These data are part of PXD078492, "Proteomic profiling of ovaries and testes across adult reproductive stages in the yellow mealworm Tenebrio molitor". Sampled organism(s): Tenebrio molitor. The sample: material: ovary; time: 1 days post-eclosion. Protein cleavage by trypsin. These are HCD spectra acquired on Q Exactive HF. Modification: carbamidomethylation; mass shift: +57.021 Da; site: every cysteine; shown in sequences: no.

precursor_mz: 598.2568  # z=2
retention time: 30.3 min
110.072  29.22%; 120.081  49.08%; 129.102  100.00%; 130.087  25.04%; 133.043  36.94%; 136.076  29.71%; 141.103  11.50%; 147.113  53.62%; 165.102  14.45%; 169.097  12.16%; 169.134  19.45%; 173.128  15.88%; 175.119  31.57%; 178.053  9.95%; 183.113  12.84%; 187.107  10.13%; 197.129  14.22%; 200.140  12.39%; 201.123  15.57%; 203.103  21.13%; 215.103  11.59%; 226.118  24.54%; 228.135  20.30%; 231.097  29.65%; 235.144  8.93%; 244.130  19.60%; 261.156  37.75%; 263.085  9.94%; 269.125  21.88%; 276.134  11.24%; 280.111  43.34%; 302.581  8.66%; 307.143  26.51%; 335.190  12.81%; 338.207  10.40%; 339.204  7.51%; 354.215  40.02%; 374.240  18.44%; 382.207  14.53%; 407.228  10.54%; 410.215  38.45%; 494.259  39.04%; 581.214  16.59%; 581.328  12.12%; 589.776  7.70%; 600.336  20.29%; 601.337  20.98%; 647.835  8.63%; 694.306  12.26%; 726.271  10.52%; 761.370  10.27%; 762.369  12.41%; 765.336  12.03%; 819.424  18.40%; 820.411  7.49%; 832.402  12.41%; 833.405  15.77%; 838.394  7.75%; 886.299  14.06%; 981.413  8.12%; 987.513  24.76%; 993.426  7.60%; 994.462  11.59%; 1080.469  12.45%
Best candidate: VDTDALCNCK (confidence 90%)
PTMs: only the fixed ones | Calculated monoisotopic mass: 1194.5009 Da | Mass error: -1.6 ppm | Share of listed intensity explained: 25% | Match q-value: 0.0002 | Neutral mass: 1194.499 Da
Peak annotations: 147.113 is y1 | 307.143 is y2 | 581.214 is y4 | 694.306 is y5 | 765.336 is y6 | 981.413 is y8 | 215.103 is b2 | 129.102 is y1-18 | 130.087 is y1-17 | 187.107 is a2 | 133.043 is imm(C(cam))